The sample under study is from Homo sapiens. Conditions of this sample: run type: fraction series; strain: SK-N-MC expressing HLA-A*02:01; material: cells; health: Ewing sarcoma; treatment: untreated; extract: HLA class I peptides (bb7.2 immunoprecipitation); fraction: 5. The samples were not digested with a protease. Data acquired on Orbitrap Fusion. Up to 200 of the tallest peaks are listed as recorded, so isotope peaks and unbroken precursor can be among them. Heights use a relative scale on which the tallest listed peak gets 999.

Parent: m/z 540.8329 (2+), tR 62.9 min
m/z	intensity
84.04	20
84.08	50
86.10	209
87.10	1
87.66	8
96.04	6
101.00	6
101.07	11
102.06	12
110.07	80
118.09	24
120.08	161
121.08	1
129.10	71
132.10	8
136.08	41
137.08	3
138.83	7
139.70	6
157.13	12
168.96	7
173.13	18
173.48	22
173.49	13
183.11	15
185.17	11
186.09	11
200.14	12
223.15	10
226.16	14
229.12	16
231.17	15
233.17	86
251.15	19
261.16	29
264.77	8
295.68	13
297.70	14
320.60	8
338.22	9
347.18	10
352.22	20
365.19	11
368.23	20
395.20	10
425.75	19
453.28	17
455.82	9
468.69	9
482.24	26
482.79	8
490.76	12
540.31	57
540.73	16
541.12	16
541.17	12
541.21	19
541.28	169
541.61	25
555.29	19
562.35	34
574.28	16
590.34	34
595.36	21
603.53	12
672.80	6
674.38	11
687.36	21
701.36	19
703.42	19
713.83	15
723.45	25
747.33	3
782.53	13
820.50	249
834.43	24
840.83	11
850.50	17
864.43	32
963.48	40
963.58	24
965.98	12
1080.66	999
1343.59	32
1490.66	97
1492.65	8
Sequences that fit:
1) FLPKNLHLV (high)
Molecular formula: C53H85N13O11 | Error: +1.9 ppm | Species: Homo sapiens | Stretches of unproven order: F1-L2, N5-L6
Matched peaks: 84.08 -> imm(K-NH3) | 86.10 -> imm(L/I) | 87.10 -> imm(L/I) 13C | 110.07 -> imm(H) | 118.09 -> y1 | 120.08 -> imm(F) | 121.08 -> imm(F) 13C | 231.17 -> y2 | 233.17 -> a2 | 261.16 -> b2 | 365.19 -> NLH internal | 368.23 -> y3 | 425.75 -> b7++ | 453.28 -> LPKN internal | 590.34 -> PKNLH internal | 595.36 -> y5 | 703.42 -> PKNLHL internal | 723.45 -> y6 | 820.50 -> y7 | 850.50 -> b7 | 963.58 -> b8 | 1080.66 -> prec